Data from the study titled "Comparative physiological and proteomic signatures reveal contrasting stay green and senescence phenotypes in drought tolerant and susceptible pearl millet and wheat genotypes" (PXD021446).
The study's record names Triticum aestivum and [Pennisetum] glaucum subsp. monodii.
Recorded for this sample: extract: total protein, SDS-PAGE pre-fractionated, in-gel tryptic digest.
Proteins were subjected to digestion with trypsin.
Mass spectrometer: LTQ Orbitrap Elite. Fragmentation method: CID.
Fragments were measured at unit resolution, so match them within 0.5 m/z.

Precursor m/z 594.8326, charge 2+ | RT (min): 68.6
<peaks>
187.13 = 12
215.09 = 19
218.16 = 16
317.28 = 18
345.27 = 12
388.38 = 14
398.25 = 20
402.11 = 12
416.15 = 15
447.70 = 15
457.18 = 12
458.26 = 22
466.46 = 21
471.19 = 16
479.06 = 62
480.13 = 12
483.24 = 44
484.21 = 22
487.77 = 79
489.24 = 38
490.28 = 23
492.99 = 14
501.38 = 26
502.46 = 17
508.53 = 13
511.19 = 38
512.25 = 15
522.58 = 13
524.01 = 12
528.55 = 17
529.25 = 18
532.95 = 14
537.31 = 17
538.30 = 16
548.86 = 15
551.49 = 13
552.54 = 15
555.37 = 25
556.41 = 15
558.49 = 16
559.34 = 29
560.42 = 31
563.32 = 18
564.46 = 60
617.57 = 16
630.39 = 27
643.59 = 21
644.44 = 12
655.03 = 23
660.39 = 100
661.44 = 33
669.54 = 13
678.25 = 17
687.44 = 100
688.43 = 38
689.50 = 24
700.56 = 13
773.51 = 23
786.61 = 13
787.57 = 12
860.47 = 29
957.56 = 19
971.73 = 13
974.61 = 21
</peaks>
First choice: DVNSIK[Carbamyl]TAVAK
Reliability: fairly high
Elemental formula: C50H89N15O18
Calculated monoisotopic mass: 1187.6510 Da
Backbone bonds with an ion: 9 of 10
Fragment annotation: 187.13 (a2) | 215.09 (b2) | 218.16 (y2) | 317.28 (y3) | 388.38 (y4) | 416.15 (b4) | 487.77 (y9++) | 489.24 (y5) | 511.19 (b5-H2O) | 529.25 (b5) | 537.31 (y10++) | 660.39 (y6) | 661.44 (y6 13C) | 773.51 (y7) | 860.47 (y8) | 957.56 (y9-NH3) | 974.61 (y9)